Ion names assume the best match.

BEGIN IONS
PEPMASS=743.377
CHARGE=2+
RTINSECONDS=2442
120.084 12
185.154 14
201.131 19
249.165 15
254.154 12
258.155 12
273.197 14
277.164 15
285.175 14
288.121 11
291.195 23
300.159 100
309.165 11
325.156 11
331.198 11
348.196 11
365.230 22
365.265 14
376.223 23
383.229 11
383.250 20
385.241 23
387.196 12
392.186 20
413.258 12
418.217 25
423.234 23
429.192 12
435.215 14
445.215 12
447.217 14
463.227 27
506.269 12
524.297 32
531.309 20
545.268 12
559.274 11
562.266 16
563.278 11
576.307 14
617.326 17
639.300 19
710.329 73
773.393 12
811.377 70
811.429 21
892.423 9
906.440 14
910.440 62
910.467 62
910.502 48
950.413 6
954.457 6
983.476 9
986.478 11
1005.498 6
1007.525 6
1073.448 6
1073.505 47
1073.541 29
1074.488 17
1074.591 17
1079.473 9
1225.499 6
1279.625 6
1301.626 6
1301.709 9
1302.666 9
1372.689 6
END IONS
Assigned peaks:
- y3, 423.234
- y5, 639.300
- y6, 710.329
- y7, 811.377
- y8, 910.440
- y9, 1073.505
- y11, 1301.626
- y12, 1372.689
- b3, 300.159
- b5, 576.307
- y4-H2O, 506.269
- y8-H2O, 892.423
- y8-NH3++, 447.217
- int(TAD), 288.121
- int(LYV), 376.223
- int(DLY), 392.186
Proposed peptide: LADLYVTADTFEK (99%)
Modifications: none
Molecular formula: C68H104N14O23
Backbone bonds with an ion: 9 of 12
Measured neutral mass: 1484.739 Da
Residues the ladder does not order: D9-T10, F11-K13

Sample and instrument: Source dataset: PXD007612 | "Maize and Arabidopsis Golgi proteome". Species listed for the study: Arabidopsis thaliana and Zea mays. Proteins were cut into peptides with trypsin. The experiment used TripleTOF 5600 as its mass spectrometer.